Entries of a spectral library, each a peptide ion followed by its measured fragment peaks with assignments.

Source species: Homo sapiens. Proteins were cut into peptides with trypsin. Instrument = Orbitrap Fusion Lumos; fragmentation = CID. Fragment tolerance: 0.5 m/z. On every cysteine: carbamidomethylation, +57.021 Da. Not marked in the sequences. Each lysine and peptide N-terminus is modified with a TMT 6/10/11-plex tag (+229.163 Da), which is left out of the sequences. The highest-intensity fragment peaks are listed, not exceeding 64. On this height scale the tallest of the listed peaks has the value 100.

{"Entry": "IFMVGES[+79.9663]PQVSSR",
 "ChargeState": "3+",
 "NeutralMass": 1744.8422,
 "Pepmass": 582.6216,
 "peak_mz": [262.20, 337.26, 349.29, 360.76, 371.73, 376.28, 389.16, 420.81, 427.30, 436.22, 440.83, 448.19, 455.79, 464.77, 477.27, 485.24, 488.26, 490.28, 491.40, 504.93, 513.91, 520.15, 522.89, 525.03, 533.23, 534.07, 536.79, 538.03, 543.91, 558.22, 559.25, 563.05, 564.59, 567.32, 570.58, 573.54, 576.26, 591.68, 600.83, 615.36, 620.38, 621.26, 622.19, 636.11, 641.01, 650.03, 673.27, 685.15, 699.27, 703.28, 720.31, 721.55, 733.79, 742.83, 777.31, 840.28, 871.37, 906.33, 910.30, 928.31, 929.41, 975.44, 1026.29, 1073.41],
 "intensity": [11, 44, 75, 10, 69, 9, 8, 17, 15, 7, 6, 37, 13, 37, 7, 17, 12, 23, 9, 21, 82, 5, 25, 9, 14, 20, 32, 25, 37, 37, 8, 35, 21, 6, 19, 59, 23, 8, 38, 6, 12, 94, 11, 9, 5, 46, 22, 20, 93, 6, 100, 10, 8, 21, 30, 11, 15, 18, 7, 52, 6, 17, 7, 6],
 "label": ["y2", "y6++", "y3", "", "y7-H3PO4++", "", "b5++", "y7++", "", "y8-H3PO4++", "", "y4", "", "y9-H3PO4++", "", "y8++", "b7-H3PO4++", "b2", "b2 iso1", "", "y9++", "", "", "", "", "", "b8-H3PO4++", "", "", "", "", "y10++", "", "", "", "", "y5", "", "b9-H3PO4++", "", "", "b3", "b3 iso1", "", "", "b9++", "y6", "", "b10++", "", "b4", "", "b11-H2O++", "b11++", "b5 or b12-H2O++", "y7", "y8-H3PO4", "b6", "", "", "", "b7-H3PO4", "y9", "b7"]}
Assignment confidence: confident

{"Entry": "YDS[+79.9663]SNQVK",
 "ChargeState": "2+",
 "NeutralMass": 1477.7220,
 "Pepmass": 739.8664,
 "peak_mz": [230.21, 301.19, 365.16, 376.22, 393.20, 475.27, 508.22, 568.28, 573.69, 577.22, 586.14, 587.37, 603.12, 609.06, 613.43, 632.99, 641.82, 660.87, 666.64, 668.54, 672.61, 673.30, 674.26, 675.74, 676.63, 681.93, 699.75, 701.03, 702.13, 707.12, 710.82, 712.82, 715.06, 716.13, 717.58, 718.54, 719.75, 720.36, 722.35, 723.48, 724.70, 725.38, 727.74, 728.49, 730.97, 778.23, 804.39, 813.34, 851.58, 856.18, 873.42, 887.69, 896.93, 906.30, 971.42, 988.45, 1005.28, 1023.44, 1103.33, 1151.69, 1222.44, 1223.64, 1225.57, 1226.57],
 "intensity": [9, 4, 4, 29, 8, 11, 38, 24, 3, 15, 4, 8, 5, 7, 3, 6, 32, 4, 8, 10, 6, 4, 28, 20, 10, 100, 54, 34, 6, 76, 11, 6, 38, 6, 9, 11, 3, 7, 17, 8, 4, 4, 13, 5, 57, 4, 13, 32, 4, 3, 21, 7, 10, 9, 12, 14, 15, 4, 9, 9, 7, 12, 10, 18],
 "label": ["", "", "a1", "y1", "b1", "y2", "b2", "", "", "b3-H3PO4", "", "", "", "", "", "", "", "", "", "", "", "", "", "", "", "", "", "", "", "", "", "", "", "", "", "", "", "", "", "", "", "", "", "", "precursor-H2O++", "b5-H3PO4", "y5", "", "", "", "y6-H3PO4", "", "", "b6-H3PO4", "y6", "y7-H3PO4", "", "", "b7", "", "", "", "", ""]}
Assignment confidence: fairly confident

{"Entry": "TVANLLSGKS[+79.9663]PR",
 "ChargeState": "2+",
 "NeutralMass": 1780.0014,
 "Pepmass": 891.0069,
 "peak_mz": [272.18, 331.25, 430.24, 501.27, 615.21, 700.31, 727.23, 728.42, 735.59, 755.15, 763.04, 763.90, 764.84, 773.25, 776.04, 782.50, 783.48, 784.38, 785.14, 792.70, 811.95, 813.27, 818.14, 819.55, 820.82, 824.26, 825.39, 826.80, 827.87, 833.08, 834.10, 850.90, 852.13, 853.22, 858.18, 866.23, 871.15, 872.97, 874.03, 881.94, 928.44, 940.50, 955.53, 1068.44, 1182.69, 1253.65, 1342.78, 1352.74, 1411.82, 1412.91, 1453.79, 1507.91, 1508.89, 1524.92, 1525.86, 1526.83, 1527.92, 1528.93, 1543.99, 1552.86, 1556.92, 1568.46, 1569.67, 1667.39],
 "intensity": [12, 7, 10, 12, 15, 7, 5, 33, 5, 32, 9, 13, 4, 5, 6, 5, 6, 14, 24, 10, 42, 8, 5, 22, 43, 14, 7, 8, 33, 100, 5, 37, 8, 5, 12, 13, 7, 8, 6, 39, 9, 7, 20, 7, 11, 14, 10, 9, 58, 7, 5, 5, 7, 14, 12, 7, 6, 6, 6, 6, 5, 6, 5, 6],
 "label": ["y2", "b1", "b2", "b3", "b4", "a5", "", "b5", "", "b11-H3PO4++", "", "", "", "", "", "", "", "", "", "", "", "", "", "", "", "", "", "", "", "", "", "", "", "", "", "", "", "", "", "precursor-H2O++", "b7", "y6", "y7-H3PO4", "y8-H3PO4", "y9-H3PO4", "y10-H3PO4", "b9", "y11-H3PO4", "b10-H3PO4", "b10-H3PO4 iso1", "", "", "b11-H3PO4", "", "", "", "", "", "", "", "", "", "", ""]}
Assignment confidence: confident